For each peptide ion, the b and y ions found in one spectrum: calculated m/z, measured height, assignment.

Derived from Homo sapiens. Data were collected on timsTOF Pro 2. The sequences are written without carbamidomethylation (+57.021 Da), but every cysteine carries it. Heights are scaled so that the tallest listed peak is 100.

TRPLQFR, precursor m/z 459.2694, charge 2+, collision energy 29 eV
322.187   16 <y2>
450.246   51 <y3>
468.293   24 <b4>
563.330   36 <y4>
596.352   43 <b5>
660.383   100 <y5>
743.420   31 <b6>

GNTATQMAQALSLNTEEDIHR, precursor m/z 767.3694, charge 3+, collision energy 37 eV
273.119   77 <b3>
344.156   78 <b4>
425.262   35 <y3>
445.204   48 <b5>
507.236   80 <y8^2+>
540.289   88 <y4>
563.778   66 <y9^2+>
573.263   59 <b6>
607.294   87 <y10^2+>
663.836   51 <y11^2+>
669.331   36 <y5>
699.355   85 <y12^2+>
763.384   55 <y13^2+>
775.340   64 <b8>
798.374   35 <y6>
798.902   85 <y14^2+>
864.423   75 <y15^2+>
899.422   56 <y7>
928.452   83 <y16^2+>
978.976   75 <y17^2+>
1013.465   57 <y8>
1014.494   100 <y18^2+>
1065.018   77 <y19^2+>
1126.549   43 <y9>
1213.581   22 <y10>
1326.665   50 <y11>
1397.702   55 <y12>

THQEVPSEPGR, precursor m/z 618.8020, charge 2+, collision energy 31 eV
239.114   58 <b2>
329.193   41 <y3>
367.172   38 <b3>
458.236   85 <y4>
496.215   42 <b4>
545.268   79 <y5>
595.283   50 <b5>
642.321   100 <y6>
692.336   63 <b6>
741.389   57 <y7>
870.432   42 <y8>
908.411   61 <b8>
998.490   55 <y9>

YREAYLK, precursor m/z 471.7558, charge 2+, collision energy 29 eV
449.214   50 <b3>
494.297   43 <y4>
520.251   100 <b4>
623.340   44 <y5>
683.315   58 <b5>
796.399   53 <b6>

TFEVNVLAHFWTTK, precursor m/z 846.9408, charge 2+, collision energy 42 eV
249.123   100 <b2>
349.208   53 <y3>
378.166   85 <b3>
477.234   59 <b4>
535.287   43 <y4>
591.277   40 <b5>
682.356   58 <y5>
690.346   69 <b6>
803.430   60 <b7>
819.415   44 <y6>
890.452   72 <y7>
1003.536   40 <y8>
1011.526   55 <b9>
1102.604   98 <y9>
1216.647   54 <y10>
1315.716   34 <y11>
1344.674   57 <b11>
1444.758   12 <y12>
1445.721   31 <b12>
1546.769   26 <b13>

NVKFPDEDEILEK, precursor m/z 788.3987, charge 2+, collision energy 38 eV
276.155   94 <y2>
342.214   60 <b3>
489.282   76 <b4>
502.324   100 <y4>
631.366   77 <y5>
875.436   63 <y7>
945.431   83 <b8>
990.463   22 <y8>
1074.474   20 <b9>
1087.515   96 <y9>
1234.584   77 <y10>
1362.679   66 <y11>
1429.685   60 <b12>

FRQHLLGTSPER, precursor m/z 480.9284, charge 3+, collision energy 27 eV
398.235   47 <b6^2+>
401.214   25 <y3>
426.746   13 <b7^2+>
569.294   100 <b4>
569.304   21 <y10^2+>
569.312   46 <b10^2+>
589.294   41 <y5>
646.315   37 <y6>
647.355   25 <y11^2+>
759.400   31 <y7>
852.484   28 <b7>

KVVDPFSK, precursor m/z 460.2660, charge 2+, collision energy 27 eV
228.171   28 <b2>
327.239   48 <b3>
381.213   35 <y3>
442.266   47 <b4>
478.266   100 <y4>
593.293   34 <y5>
686.387   44 <b6>
692.361   62 <y6>
773.419   22 <b7>
791.430   68 <y7>

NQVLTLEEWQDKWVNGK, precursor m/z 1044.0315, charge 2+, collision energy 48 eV
455.261   100 <b4>
603.325   62 <y5>
731.420   100 <y6>
846.447   33 <y7>
927.478   46 <b8>
1289.627   38 <y10>
1418.670   71 <y11>

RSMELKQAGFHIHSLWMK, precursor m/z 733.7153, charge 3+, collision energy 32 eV
437.234   53 <b7^2+>
501.263   100 <b9^2+>
526.279   51 <y8^2+>
599.813   80 <y9^2+>
663.842   67 <y11^2+>
664.349   63 <y5>
745.403   24 <b6>
868.457   58 <b15^2+>
873.461   43 <b7>
1001.520   98 <b9>
1051.551   51 <y8>
1148.588   36 <b10>
1198.619   39 <y9>
1326.678   41 <y11>

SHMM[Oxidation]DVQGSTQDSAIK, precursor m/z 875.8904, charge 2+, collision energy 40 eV
618.201   56 <b5>
845.328   79 <b7>
849.431   41 <y8>
1034.511   100 <y10>
1133.580   76 <y11>
1218.488   15 <b11>
1420.547   37 <b13>
1526.682   82 <y14>

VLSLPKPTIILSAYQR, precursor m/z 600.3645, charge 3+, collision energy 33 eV
303.178   42 <y2>
466.241   45 <y3>
537.278   32 <y4>
624.310   100 <y5>
693.909   57 <y12^2+>
735.476   28 <b7>
737.394   45 <y6>
793.967   57 <y14^2+>
836.524   15 <b8>
850.509   55 <y15^2+>
949.608   38 <b9>
963.562   24 <y8>
1062.692   38 <b10>
1161.663   23 <y10>
1289.758   9 <y11>